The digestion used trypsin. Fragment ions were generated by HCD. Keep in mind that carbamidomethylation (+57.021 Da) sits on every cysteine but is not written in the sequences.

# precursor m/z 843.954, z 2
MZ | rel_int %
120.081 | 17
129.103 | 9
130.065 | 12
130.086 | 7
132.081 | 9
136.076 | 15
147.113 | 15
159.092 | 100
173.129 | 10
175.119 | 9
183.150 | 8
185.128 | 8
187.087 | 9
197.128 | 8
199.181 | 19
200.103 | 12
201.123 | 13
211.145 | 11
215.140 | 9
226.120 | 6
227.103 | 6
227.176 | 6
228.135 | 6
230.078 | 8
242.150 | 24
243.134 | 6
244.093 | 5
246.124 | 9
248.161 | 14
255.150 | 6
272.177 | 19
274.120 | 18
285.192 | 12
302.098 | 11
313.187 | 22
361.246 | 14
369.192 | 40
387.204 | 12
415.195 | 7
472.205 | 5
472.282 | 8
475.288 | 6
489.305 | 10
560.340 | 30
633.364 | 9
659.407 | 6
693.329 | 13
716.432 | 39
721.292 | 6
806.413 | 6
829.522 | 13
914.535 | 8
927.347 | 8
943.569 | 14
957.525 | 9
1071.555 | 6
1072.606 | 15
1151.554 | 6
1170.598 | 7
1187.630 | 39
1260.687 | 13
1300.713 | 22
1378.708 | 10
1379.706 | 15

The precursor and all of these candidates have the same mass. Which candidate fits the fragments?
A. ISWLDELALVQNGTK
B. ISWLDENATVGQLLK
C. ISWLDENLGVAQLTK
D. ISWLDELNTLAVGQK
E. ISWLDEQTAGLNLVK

Answer: C
How many b and y ions does each candidate match? 9 for A, 9 for B, 15 for C, 9 for D and 8 for E.

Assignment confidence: 0.90
What each peak is:
159.09  W immonium
369.19  b3-H2O
1187.63  y11
716.43  y7
560.34  y5
242.15  int. QL
313.19  int. AQL
1300.71  y12
274.12  int. SW
147.11  y1
1072.61  y10
248.16  y2
361.25  y3
943.57  y9
829.52  y8
201.12  b2
387.20  b3
200.10  int. AQ
489.31  y4
173.13  a2
246.12  int. SW-CO
129.10  y1-H2O
215.14  int. LT
472.28  y9 2+
197.13  int. LT-H2O
130.09  y1-NH3
1170.60  y11-NH3
228.14  int. NL
659.41  y6
244.09  int. EN
472.21  int. LDEN